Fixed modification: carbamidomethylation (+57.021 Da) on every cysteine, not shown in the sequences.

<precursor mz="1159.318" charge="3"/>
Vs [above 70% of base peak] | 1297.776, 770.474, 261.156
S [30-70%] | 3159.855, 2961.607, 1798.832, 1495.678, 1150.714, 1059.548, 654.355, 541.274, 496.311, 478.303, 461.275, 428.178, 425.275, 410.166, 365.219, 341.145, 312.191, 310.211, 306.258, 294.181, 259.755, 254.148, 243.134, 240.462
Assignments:
y2+ 261.16
int. PTI-H2O 294.18
int. PIV 310.21
int. PTI 312.19
int. PQD 341.15
b4-H2O+ 365.22
int. PTIL 425.28
int. PQDS 428.18
y4+ 461.28
b5-H2O+ 478.30
b5+ 496.31
y7+ 770.47
y11+ 1150.71
y12+ 1297.78
Potential peptides:
* IAPTILLDVPQDSLIMSEEIFGPLLPIVTVNK (low, 60%)

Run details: Proteolytic enzyme: trypsin. Acquired with HCD fragmentation.